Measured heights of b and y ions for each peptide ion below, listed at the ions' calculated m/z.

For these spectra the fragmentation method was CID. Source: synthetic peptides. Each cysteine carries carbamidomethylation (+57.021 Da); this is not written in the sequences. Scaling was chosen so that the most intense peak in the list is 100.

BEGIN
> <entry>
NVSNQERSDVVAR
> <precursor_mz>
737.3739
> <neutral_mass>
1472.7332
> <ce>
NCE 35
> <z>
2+
m/z	RA	label
214.119	1	b2
246.156	3	y2
345.224	5	y3
401.730	8	y7^2
444.293	67	y4
466.251	1	y8^2
515.731	3	b9^2
530.281	3	y9^2
543.252	2	b5
559.320	5	y5
565.265	4	b10^2
587.302	4	y10^2
614.799	2	b11^2
630.818	8	y11^2
646.352	17	y6
650.318	2	b12^2
672.295	5	b6
680.352	8	y12^2
802.453	10	y7
828.396	7	b7
915.428	6	b8
931.496	2	y8
1030.455	100	b9
1129.523	12	b10
1228.592	12	b11
1299.629	24	b12
END

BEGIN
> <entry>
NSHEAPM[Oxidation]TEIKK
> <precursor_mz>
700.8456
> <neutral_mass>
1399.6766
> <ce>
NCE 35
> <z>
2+
m/z	RA	label
275.208	3	y2
339.141	5	b3
388.292	5	y3
468.184	18	b4
507.203	2	b9^2
517.334	2	y4
539.221	25	b5
563.745	3	b10^2
600.308	100	y10^2
618.382	3	y5
627.793	4	b11^2
636.274	3	b6
643.824	17	y11^2
783.309	2	b7
862.470	39	y7
884.357	2	b8
933.507	39	y8
1013.399	10	b9
1062.550	25	y9
1126.483	16	b10
1199.609	2	y10
1254.578	6	b11
END

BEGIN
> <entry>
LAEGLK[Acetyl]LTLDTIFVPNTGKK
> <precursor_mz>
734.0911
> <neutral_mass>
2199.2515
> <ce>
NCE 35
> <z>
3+
m/z	RA	label
314.171	4	b3
322.690	1	y6^2
371.193	2	b4
372.224	2	y7^2
445.758	2	y8^2
484.277	6	b5
502.300	1	y9^2
552.824	3	y10^2
599.340	3	b11^2
610.338	9	y11^2
644.373	22	y6
654.382	8	b6
655.882	2	b12^2
666.880	54	y12^2
717.404	25	y13^2
743.441	4	y7
767.466	6	b7
773.946	61	y14^2
778.950	2	b14^2
858.998	70	y15^2
868.514	2	b8
890.509	15	y8
915.540	17	y16^2
935.022	2	b17^2
944.051	99	y17^2
963.533	1	b18^2
981.598	1	b9
1003.594	1	y9
1008.572	100	y18^2
1027.580	3	b19^2
1044.091	23	y19^2
1104.641	2	y10
1197.672	3	b11
END

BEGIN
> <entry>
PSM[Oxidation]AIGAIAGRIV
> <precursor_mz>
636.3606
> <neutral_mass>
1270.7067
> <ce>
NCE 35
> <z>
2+
m/z	RA	label
231.170	1	y2
332.127	9	b3
387.271	4	y3
403.165	20	b4
444.293	30	y4
515.330	36	y5
516.249	36	b5
521.279	59	b11^2
544.318	3	y11^2
573.270	6	b6
577.821	69	b12^2
587.834	4	y12^2
628.414	19	y6
644.307	6	b7
699.451	15	y7
756.473	100	y8
757.391	51	b8
828.428	14	b9
869.557	20	y9
885.450	3	b10
940.594	13	y10
1041.551	6	b11
1087.629	6	y11
1174.661	2	y12
END

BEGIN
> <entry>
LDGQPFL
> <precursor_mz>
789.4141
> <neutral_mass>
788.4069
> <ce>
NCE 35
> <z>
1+
m/z	RA	label
229.118	2	b2
279.170	5	y2
286.140	1	b3
376.223	100	y3
414.198	31	b4
504.282	2	y4
511.251	5	b5
561.303	4	y5
658.320	35	b6
676.330	2	y6
END

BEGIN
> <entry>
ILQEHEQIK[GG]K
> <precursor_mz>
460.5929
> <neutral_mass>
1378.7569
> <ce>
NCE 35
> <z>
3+
m/z	RA	label
227.175	11	b2
355.234	2	b3
389.251	2	y2
439.722	2	b7^2
448.751	6	y6^2
502.335	2	y3
513.272	7	y7^2
577.302	100	y8^2
617.333	1	b9^2
633.844	67	y9^2
END

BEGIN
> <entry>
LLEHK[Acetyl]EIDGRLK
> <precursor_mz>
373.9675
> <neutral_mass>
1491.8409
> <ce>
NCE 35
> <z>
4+
m/z	RA	label
147.113	3	y1
227.175	14	b2
237.163	67	y4^2
247.142	1	b4^2
334.198	3	y8^3
351.219	2	y6^2
356.218	3	b3
359.857	2	b9^3
379.884	4	y9^3
396.716	2	b6^2
416.298	2	y3
422.898	58	y10^3
453.258	4	b7^2
460.593	100	y11^3
473.319	2	y4
493.277	2	b4
500.793	6	y8^2
510.772	43	b8^2
569.322	4	y9^2
588.346	2	y5
792.425	3	b6
END

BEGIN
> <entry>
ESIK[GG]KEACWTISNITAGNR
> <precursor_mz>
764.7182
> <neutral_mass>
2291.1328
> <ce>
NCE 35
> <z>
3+
m/z	RA	label
289.162	2	y2
330.166	3	b3
346.183	11	y3
350.703	1	b5^2
373.201	4	y7^2
415.224	2	b6^2
416.717	3	y8^2
417.220	28	y4
450.743	2	b7^2
473.259	3	y9^2
518.268	100	y5
523.783	4	y10^2
530.758	5	b8^2
572.304	9	b4
616.823	8	y11^2
623.798	10	b9^2
631.352	28	y6
674.322	30	b10^2
696.838	9	y12^2
700.399	15	b5
730.864	49	b11^2
732.357	16	y13^2
745.395	48	y7
774.380	8	b12^2
796.878	6	y14^2
829.441	10	b6
831.401	15	b13^2
832.427	86	y8
860.925	6	y15^2
887.943	40	b14^2
900.479	7	b7
938.467	28	b15^2
945.511	36	y9
973.986	28	b16^2
981.994	10	y16^2
1002.496	7	b17^2
1038.536	5	y17^2
1046.559	17	y10
1059.518	13	b18^2
1060.509	9	b8
1082.052	5	y18^2
1232.638	4	y11
1246.589	3	b9
1347.636	1	b10
1460.720	2	b11
END

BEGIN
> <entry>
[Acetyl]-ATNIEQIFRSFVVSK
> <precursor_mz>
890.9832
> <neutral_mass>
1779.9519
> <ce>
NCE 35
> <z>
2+
m/z	RA	label
329.146	26	b3
333.213	31	y3
411.745	4	y7^2
432.282	32	y4
442.230	45	b4
485.279	7	y8^2
558.296	26	b9^2
571.272	23	b5
579.350	13	y5
601.812	24	b10^2
605.851	25	y10^2
666.382	46	y6
670.372	18	y11^2
675.346	8	b11^2
699.331	22	b6
724.880	12	b12^2
726.914	23	y12^2
774.414	13	b13^2
783.936	28	y13^2
812.415	63	b7
817.930	26	b14^2
822.483	40	y7
834.459	60	y14^2
959.483	10	b8
969.552	68	y8
1082.636	35	y9
1115.584	74	b9
1202.616	51	b10
1210.694	33	y10
1339.737	52	y11
1349.685	71	b11
1448.753	96	b12
1452.821	10	y12
1547.822	100	b13
1566.864	4	y13
1634.854	30	b14
END

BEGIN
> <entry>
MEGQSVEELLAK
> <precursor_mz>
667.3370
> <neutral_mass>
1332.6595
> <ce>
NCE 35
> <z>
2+
m/z	RA	label
218.150	8	y2
261.090	30	b2
318.112	8	b3
331.234	10	y3
444.318	8	y4
446.170	20	b4
533.202	5	b5
537.295	5	y10^2
573.361	13	y5
601.817	7	y11^2
632.271	10	b6
702.403	52	y6
761.313	3	b7
801.472	29	y7
888.504	79	y8
890.356	5	b8
1003.440	7	b9
1016.562	10	y9
1073.584	100	y10
1116.524	10	b10
1187.561	6	b11
1202.626	8	y11
END